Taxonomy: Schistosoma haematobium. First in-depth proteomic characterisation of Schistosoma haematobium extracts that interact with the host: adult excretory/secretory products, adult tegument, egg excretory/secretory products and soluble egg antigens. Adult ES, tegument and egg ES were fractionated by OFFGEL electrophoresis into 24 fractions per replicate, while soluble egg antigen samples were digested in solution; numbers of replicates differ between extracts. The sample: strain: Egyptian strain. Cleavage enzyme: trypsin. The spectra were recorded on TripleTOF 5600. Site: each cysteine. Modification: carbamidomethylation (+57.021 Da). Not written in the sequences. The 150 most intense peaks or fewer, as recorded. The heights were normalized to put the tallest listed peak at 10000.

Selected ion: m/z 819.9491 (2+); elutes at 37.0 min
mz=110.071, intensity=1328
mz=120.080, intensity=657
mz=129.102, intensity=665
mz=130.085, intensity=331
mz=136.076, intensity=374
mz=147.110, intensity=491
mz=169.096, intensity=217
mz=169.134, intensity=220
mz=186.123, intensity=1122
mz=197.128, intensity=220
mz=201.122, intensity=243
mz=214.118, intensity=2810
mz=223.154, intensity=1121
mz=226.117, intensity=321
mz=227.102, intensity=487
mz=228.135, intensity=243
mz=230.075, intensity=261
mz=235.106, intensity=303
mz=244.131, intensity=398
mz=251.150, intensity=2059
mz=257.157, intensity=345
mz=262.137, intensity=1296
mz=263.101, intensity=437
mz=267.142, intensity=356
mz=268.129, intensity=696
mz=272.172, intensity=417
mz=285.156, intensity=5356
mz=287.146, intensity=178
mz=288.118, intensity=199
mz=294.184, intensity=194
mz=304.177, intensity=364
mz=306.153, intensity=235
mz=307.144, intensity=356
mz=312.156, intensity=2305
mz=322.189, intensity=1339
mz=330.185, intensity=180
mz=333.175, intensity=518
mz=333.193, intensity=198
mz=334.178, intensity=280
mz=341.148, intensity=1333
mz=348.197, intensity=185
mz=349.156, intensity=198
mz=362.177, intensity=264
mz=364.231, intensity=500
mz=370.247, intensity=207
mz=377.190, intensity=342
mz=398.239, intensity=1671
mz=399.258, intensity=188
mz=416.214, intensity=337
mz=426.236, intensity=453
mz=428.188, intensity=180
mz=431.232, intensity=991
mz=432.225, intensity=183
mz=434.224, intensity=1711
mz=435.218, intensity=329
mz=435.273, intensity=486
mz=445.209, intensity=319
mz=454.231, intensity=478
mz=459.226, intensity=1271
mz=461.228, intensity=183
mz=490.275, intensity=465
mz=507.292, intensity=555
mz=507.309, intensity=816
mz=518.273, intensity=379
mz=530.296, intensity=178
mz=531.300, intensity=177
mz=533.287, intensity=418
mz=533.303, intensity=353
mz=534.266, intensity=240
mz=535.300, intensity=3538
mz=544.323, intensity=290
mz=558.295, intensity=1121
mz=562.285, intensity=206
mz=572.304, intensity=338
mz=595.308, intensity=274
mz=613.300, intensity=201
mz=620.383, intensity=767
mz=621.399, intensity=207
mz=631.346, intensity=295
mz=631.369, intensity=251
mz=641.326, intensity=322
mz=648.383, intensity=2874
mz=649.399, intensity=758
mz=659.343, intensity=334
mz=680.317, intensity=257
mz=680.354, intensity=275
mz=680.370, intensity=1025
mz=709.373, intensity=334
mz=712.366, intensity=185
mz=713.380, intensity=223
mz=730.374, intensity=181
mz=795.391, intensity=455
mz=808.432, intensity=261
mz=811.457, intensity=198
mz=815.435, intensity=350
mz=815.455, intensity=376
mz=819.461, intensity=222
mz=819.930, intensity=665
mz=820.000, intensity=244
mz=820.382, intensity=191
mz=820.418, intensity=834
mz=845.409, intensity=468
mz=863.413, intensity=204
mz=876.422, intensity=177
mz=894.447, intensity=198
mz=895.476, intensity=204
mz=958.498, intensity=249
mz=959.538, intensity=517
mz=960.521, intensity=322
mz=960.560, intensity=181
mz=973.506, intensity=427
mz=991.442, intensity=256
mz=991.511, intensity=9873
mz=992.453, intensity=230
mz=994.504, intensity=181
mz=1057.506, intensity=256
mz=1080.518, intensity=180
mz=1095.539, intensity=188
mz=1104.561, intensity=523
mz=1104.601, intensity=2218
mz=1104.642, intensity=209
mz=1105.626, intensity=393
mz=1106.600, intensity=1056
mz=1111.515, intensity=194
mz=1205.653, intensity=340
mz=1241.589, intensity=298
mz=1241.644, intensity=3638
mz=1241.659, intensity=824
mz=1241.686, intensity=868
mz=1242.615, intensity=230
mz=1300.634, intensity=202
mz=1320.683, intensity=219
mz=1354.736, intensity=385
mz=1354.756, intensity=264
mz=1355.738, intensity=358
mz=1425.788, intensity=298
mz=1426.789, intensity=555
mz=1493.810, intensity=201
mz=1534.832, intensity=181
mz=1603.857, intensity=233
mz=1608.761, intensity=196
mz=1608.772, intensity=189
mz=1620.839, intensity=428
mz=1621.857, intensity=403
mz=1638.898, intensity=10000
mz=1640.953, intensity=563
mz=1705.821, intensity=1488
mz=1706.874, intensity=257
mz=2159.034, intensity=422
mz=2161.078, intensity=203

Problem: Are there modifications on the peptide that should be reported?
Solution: No modifications to list.

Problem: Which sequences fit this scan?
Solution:
1. NVAIHLPVDFVTADK (prob. 99%)

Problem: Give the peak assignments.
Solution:
  147.110 y1
  262.137 y2
  333.175 y3
  434.224 y4
  533.287 y5
  680.354 y6
  795.391 y7
  894.447 y8
  991.511 y9
  1104.601 y10
  1241.659 y11
  1354.736 y12
  1425.788 y13
  713.380 y13++
  214.118 b2
  285.156 b3
  398.239 b4
  535.300 b5
  648.383 b6
  959.538 b9
  1106.600 b10
  1205.653 b11
  129.102 y1-H2O
  130.085 y1-NH3
  244.131 y2-H2O
  416.214 y4-H2O
  973.506 y9-H2O
  267.142 b3-H2O
  268.129 b3-NH3
  518.273 b5-NH3
  631.346 b6-NH3
  680.370 b13-H2O++
  186.123 a2
  257.157 a3
  370.247 a4
  169.134 PV-CO internal
  197.128 PV internal
  201.122 VT internal
  223.154 IH-CO internal
  235.106 DF-CO internal
  251.150 IH internal
  263.101 DF internal
  288.118 TAD internal
  312.156 PVD internal
  322.189 AIH internal
  435.273 AIHL internal
  459.226 PVDF internal
  558.295 PVDFV internal
  659.343 PVDFVT internal
  110.071 imm. H
  120.080 imm. F
  1355.738 y12 iso1